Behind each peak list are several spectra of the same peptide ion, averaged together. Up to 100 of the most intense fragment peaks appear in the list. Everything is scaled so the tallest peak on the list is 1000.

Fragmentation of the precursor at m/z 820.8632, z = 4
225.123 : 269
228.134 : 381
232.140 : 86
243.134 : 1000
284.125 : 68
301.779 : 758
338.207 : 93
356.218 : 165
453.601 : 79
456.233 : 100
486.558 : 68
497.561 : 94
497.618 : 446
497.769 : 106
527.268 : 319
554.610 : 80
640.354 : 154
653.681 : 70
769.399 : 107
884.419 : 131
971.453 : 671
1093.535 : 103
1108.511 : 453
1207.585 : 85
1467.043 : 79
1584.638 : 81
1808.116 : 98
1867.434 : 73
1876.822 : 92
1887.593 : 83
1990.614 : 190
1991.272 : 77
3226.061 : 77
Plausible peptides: {"EILNTDSM[Oxidation]HYHGSNAGN[Deamidated]GGTVHSDEIASHGR": 0.55, "EILN[Deamidated]TDSM[Oxidation]HYHGSNAGNGGTVHSDEIASHGR": 0.20, "EILNTDSM[Oxidation]HYHGSN[Deamidated]AGNGGTVHSDEIASHGR": 0.15}
Localization is not certain.
Peak labels (best match):
* 225.12 = b2-H2O
* 228.13 = LN internal
* 232.14 = y2
* 243.13 = b2
* 338.21 = b3-H2O
* 356.22 = b3
* 456.23 = y4
* 527.27 = y5
* 640.35 = y6
* 769.40 = y7
* 884.42 = y8
* 971.45 = y9
* 1108.51 = y10
* 1207.59 = y11

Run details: Sampled organism(s): Escherichia coli. Fragmentation | HCD.